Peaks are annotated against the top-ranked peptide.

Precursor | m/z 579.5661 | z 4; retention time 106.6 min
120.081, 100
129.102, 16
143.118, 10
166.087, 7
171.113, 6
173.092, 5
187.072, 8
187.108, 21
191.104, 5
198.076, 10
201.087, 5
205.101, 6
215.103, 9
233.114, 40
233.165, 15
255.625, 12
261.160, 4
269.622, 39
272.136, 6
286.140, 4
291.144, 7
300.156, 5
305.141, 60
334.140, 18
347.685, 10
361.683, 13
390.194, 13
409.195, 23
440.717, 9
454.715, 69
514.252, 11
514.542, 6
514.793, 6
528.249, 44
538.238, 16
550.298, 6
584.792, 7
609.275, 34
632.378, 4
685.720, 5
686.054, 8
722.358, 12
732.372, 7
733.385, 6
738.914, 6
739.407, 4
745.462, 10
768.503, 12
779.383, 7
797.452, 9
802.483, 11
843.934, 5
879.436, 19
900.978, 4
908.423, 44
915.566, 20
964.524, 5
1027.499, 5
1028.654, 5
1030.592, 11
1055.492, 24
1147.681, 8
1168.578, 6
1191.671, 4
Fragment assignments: 233.114 y2 +DV; 1147.681 y10; 797.452 y14++; 272.136 b2 +DR; 409.195 b3 +H; 205.101 b3++; 538.238 b4 +E; 269.622 b4++; 609.275 b5 +A; 305.141 b5++; 722.358 b6 +L; 361.683 b6++; 779.383 b7 +G; 390.194 b7++; 908.423 b8 +E; 454.715 b8++; 1055.492 b9 +F; 528.249 b9++; 1168.578 b10 +I; 584.792 b10++; 843.934 b14++; 215.103 y2-H2O; 1027.499 a9; 143.118 internal-LG-CO; 171.113 internal-LG; 173.092 internal-EA-CO; 187.072 internal-GE; 201.087 internal-EA; 233.165 internal-FI-CO; 261.160 internal-FI; 286.140 internal-GID; 300.156 internal-LGE; 334.140 internal-GEF; 120.081 imm. F
Best candidate: DRHEALGEFIFDKKLLGIDV
Match probability: 0.99
PTMs: none
Monoisotopic mass: 2314.2321 Da
Share of listed intensity explained: 72%
Backbone bonds with an ion: 11 of 19
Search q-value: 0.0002
Protein match: Ferritin heavy chain (Fer1HCH, A0A7E5WTY7)
Position in protein: 192-211
Organism: Trichoplusia ni
Residues the ladder does not order: D1-R2, F11-K14, L15-I18, D19-V20

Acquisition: The biological source of the sample is Trichoplusia ni. The sample: strain: High Five cells; material: purified recombinant human UBR4/KCMF1/CALM1 complex with copurified insect proteins; extract: HisTrap affinity and size-exclusion purification. For digestion, Asp-N was used. Peptides were fragmented with HCD and the spectra were recorded on Orbitrap Exploris 480.